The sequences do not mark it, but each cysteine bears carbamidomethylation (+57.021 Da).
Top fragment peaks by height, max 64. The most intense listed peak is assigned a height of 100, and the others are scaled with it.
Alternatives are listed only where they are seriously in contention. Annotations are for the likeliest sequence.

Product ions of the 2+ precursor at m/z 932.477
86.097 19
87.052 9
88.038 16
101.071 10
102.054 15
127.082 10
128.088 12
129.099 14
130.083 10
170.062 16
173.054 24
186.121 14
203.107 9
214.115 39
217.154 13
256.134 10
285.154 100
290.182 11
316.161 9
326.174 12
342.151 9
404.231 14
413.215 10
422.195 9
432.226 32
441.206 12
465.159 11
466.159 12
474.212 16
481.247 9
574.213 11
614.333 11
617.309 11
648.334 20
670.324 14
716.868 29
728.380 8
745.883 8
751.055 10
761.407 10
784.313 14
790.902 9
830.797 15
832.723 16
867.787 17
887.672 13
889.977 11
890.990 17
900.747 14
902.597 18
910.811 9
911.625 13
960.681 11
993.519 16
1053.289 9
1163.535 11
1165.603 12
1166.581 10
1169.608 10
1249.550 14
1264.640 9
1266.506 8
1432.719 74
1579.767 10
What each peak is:
y6	648.334
y7	761.407
y9(2+)	481.247
y12	1264.640
y14	1432.719
y14(2+)	716.868
y15	1579.767
b2	214.115
b3	285.154
b4	432.226
a2	186.121
a4	404.231
AFP internal	316.161
immonium L/I	86.097
immonium D	88.038
immonium E	102.054
Proposed sequence: NVAFPATTTAELPADFAK
How sure: 90%
Other candidates: none close
PTMs: none
Molecular formula: C85H130N20O27
Share of listed intensity explained: 42%
Cleavages seen: 7 of 17
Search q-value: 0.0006
Source protein: ABC transporter substrate-binding protein (tppA, I3R0K5)
Protein's organism: Haloferax mediterranei
Observed mass: 1862.939 Da

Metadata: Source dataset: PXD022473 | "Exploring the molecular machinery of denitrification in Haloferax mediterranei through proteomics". Material from Haloferax mediterranei ATCC 33500 was analysed. Experimental condition: strain: R-4 (ATCC 33500); material: membrane fraction (detergent micelles); genotype: wild type; treatment: anaerobic with 50 mM nitrate (denitrifying); time: 6 days anaerobic incubation; medium: 20% salt water with 0.5% yeast extract; extract: Triton X-100 solubilised membrane proteins; method: reversed-phase peptide LC, positive ESI QTOF, Auto MS/MS. Proteins were subjected to digestion with trypsin. Fragmentation used: CID.